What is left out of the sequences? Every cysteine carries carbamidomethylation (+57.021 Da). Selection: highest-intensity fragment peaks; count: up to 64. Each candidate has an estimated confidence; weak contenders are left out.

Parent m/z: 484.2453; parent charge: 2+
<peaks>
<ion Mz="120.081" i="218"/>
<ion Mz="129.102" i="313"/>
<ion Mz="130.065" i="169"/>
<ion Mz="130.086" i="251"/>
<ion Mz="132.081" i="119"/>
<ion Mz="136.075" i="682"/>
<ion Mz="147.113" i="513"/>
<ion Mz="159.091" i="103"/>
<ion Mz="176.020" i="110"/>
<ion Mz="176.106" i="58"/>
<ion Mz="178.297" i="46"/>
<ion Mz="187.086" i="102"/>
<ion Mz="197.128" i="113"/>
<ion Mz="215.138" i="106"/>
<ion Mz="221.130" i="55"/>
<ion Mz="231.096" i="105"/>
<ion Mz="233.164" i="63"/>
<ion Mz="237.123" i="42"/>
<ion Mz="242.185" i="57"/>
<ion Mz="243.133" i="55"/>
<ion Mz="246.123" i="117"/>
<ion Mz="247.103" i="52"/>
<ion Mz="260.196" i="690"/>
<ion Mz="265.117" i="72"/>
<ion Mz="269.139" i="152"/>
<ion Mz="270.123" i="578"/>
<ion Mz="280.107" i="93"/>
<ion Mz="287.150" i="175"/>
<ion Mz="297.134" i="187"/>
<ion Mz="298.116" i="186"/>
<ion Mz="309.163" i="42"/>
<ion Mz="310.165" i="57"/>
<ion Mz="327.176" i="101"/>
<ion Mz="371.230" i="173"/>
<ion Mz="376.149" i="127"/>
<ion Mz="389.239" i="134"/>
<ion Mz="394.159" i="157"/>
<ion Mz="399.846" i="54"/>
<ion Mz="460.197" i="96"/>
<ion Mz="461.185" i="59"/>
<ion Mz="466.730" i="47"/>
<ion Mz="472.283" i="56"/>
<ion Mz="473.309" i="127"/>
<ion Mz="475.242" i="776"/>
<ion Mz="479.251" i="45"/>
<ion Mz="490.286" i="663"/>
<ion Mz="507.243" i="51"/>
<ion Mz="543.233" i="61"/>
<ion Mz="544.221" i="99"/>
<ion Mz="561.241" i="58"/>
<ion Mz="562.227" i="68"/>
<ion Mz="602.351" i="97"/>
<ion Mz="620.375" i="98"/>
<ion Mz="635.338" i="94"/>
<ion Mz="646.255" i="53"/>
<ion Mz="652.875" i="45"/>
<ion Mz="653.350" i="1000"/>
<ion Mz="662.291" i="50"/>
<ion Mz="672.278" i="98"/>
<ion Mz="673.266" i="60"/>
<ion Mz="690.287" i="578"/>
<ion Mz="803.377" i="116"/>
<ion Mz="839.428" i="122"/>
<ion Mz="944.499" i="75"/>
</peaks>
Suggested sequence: QWYTEIK (prob. 0.99)
Modified residues: none
Precursor mass error: -5.2 ppm
Share of listed intensity explained: 71%
Ion assignments: y1 +K 147.113 | y2 +I 260.196 | y3 +E 389.239 | y4 +T 490.286 | y5 +Y 653.350 | y5^2 327.176 | y6 +W 839.428 | y1-H2O 129.102 | y1-NH3 130.086 | y2-H2O 242.185 | y3-H2O 371.230 | y5-H2O 635.338 | b2-H2O 297.134 | b2-NH3 298.116 | b3-H2O 460.197 | b3-NH3 461.185 | b4-H2O 561.241 | b4-NH3 562.227 | b5-H2O 690.287 | b6-H2O 803.377 | a2 287.150 | prec-H2O^2 475.242 | internal EI-CO 215.138 | internal TE 231.096 | internal YT-CO 237.123 | internal EI 243.133 | internal YT 265.117 | internal YTE-H2O 376.149 | internal YTE 394.159 | internal YTEI 507.243 | Y immonium 136.075 | W immonium 159.091

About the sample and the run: The protein sample was treated with trypsin for digestion. The instrument in this experiment was LTQ Orbitrap Elite; ions were fragmented by HCD.